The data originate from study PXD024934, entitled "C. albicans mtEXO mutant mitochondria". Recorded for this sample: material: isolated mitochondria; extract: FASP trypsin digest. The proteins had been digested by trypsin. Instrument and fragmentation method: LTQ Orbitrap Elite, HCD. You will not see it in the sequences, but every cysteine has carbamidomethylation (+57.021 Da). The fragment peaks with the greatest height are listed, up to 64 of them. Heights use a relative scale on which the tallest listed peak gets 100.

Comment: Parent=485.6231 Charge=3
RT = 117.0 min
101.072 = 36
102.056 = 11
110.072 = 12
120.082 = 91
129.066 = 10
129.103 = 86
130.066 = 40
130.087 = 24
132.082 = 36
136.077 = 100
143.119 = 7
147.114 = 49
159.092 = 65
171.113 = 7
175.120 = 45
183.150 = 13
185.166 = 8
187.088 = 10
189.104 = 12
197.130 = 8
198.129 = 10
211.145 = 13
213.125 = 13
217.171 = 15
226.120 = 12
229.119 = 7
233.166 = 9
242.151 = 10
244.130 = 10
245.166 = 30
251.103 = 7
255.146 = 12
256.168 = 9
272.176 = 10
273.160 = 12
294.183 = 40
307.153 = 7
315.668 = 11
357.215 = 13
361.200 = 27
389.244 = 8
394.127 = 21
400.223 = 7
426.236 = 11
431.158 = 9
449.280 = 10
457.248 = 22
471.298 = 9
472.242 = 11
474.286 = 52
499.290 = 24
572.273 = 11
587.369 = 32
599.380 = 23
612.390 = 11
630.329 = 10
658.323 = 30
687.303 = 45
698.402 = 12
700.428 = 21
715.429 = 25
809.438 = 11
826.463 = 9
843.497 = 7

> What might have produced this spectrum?
DKVGVLQQILWR
Assignment confidence: near certain, 99%

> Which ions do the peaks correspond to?
159.092	immonium W
474.286	y(3)
175.120	y(1)
101.072	immonium Q
587.369	y(4)
361.200	y(2)
715.429	y(5)
499.290	b(5)
698.402	y(5)-NH3
226.120	b(2)-H2O
426.236	b(8)-NH3++
244.130	b(2)
826.463	y(6)-NH3
256.168	int(VGV)
471.298	a(5)
400.223	b(4)
Apparently also in the isolation window: KVEDWIDDYFK (3+), giving y(1) 147.114, y(2) 294.183, b(3) 357.215, y(3) 457.248, b(4) 472.242, y(4) 572.273, b(5) 658.323, y(5) 687.303